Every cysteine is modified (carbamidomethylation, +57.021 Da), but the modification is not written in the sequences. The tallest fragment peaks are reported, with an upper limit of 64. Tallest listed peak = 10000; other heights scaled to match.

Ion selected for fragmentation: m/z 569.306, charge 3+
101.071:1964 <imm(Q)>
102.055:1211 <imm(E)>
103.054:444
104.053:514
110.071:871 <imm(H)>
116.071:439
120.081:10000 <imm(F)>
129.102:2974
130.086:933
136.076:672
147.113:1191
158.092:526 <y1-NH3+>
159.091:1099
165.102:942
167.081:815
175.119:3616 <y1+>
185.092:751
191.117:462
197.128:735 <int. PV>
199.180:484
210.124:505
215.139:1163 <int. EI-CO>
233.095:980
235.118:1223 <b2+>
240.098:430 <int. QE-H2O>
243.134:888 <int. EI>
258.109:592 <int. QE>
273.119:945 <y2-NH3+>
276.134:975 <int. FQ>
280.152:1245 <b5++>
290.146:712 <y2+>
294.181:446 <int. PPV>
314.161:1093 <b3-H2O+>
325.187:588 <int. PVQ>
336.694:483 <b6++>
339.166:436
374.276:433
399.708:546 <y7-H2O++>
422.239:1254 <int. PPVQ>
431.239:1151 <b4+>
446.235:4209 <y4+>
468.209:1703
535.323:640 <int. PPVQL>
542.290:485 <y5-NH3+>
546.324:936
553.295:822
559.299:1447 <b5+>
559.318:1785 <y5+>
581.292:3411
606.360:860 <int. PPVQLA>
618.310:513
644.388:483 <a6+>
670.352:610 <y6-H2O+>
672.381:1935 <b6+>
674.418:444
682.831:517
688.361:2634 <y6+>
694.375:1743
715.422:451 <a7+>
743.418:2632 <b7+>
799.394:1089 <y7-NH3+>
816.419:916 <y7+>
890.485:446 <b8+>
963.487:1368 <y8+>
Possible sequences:
- HPPVQLAFQEIGVDR: 99%
Mods: none
Molecular formula: C77H120N22O22
Share of listed intensity explained: 69%
Measured neutral mass: 1704.896 Da
Order not shown by the fragments: H1-P2, P3-V4, G12-V13

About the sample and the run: Sample organism: Mus musculus. The study used heparin affinity proteomics to identify heparin-binding proteins in pancreas and plasma of normal mice and mice with caerulein-induced acute pancreatitis. This dataset covers the heparin-bound fraction of plasma from normal mice and mice with acute pancreatitis. Sample conditions: strain: CD1; material: plasma; extract: heparin-bound fraction; health: normal pancreas. Digestion protease: trypsin. MS/MS acquired on Q Exactive.